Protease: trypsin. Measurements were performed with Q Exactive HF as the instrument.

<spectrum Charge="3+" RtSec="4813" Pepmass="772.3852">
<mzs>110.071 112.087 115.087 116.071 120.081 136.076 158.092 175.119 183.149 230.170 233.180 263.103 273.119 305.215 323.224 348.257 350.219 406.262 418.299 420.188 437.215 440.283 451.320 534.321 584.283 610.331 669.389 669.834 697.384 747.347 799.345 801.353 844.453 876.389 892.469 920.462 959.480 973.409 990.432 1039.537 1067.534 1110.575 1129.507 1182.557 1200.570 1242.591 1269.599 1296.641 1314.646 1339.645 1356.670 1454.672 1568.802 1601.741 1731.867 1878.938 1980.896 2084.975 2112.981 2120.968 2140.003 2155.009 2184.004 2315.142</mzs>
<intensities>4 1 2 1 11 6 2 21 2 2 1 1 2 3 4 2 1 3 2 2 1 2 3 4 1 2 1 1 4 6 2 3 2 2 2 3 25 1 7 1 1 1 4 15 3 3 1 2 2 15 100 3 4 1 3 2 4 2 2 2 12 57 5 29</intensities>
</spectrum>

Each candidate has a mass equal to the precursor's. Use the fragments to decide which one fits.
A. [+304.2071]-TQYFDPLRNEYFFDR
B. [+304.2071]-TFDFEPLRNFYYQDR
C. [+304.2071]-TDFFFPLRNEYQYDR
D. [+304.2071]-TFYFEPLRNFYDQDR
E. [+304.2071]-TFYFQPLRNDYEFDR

[+304.2071]-TQYFDPLRNEYFFDR, candidate A.

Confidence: 0.99
Fragment annotation:
* 175.119 = y1
* 437.215 = y3
* 584.283 = y4
* 747.347 = y5
* 876.389 = y6
* 990.432 = y7
* 1356.670 = y10
* 406.262 = b1
* 534.321 = b2
* 697.384 = b3
* 844.453 = b4
* 959.480 = b5
* 1568.802 = b10
* 1731.867 = b11
* 1878.938 = b12
* 158.092 = y1-NH3
* 273.119 = y2-NH3
* 420.188 = y3-NH3
* 973.409 = y7-NH3
* 1129.507 = y8-NH3
* 1242.591 = y9-NH3
* 1339.645 = y10-NH3
* 669.834 = y10-H2O^2
* 1454.672 = y11-NH3
* 1601.741 = y12-NH3
* 669.389 = a3
* 2315.142 = prec
* 263.103 = internal FD
* 610.331 = internal PLRNE
* 112.087 = imm(R-NH3)
* 120.081 = imm(F)
* 136.076 = imm(Y)
* 305.215 = whole tag